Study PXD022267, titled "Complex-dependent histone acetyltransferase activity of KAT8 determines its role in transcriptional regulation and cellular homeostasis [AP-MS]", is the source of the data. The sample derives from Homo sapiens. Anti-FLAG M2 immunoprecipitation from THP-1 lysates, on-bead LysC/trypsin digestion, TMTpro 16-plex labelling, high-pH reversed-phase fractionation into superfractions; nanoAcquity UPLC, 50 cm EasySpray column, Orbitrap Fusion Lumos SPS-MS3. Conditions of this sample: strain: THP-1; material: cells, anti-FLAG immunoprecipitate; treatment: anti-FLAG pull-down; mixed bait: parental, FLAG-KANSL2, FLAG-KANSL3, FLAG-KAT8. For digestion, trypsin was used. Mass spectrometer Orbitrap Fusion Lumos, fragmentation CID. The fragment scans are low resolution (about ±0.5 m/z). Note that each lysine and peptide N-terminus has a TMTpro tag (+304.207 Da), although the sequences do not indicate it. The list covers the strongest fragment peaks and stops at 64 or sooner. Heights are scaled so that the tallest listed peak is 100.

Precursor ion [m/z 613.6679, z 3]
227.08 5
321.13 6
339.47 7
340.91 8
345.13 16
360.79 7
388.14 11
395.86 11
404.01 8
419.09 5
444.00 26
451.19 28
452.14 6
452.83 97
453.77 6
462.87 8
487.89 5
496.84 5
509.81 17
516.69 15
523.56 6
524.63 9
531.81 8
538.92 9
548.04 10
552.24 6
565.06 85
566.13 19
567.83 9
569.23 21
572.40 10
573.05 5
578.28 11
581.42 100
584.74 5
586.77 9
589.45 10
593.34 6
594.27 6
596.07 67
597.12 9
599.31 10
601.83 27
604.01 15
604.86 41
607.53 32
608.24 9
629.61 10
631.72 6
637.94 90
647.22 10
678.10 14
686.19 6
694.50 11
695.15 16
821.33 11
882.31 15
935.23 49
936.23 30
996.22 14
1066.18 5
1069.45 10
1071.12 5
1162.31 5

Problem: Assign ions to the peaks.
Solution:
451.19,y1 +K
565.06,y2 +N
678.10,y3 +I
339.47,y3^2
404.01,y4^2 +E
452.83,y5^2 +P
509.81,y6^2 +N
419.09,b1 +N
821.33,b4 +DWT
935.23,b5 +N
516.69,b6^2 +P
581.42,b7^2 +E
637.94,b8^2 +I
695.15,b9^2 +N
607.53,prec-H2O^3
452.14,y1 isotope
566.13,y2 isotope
936.23,b5 isotope

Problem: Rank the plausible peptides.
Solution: NDWTNPEINK, probability 99%

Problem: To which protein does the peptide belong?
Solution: ER membrane protein complex subunit 8 (EMC8, O43402), residues 195 to 204.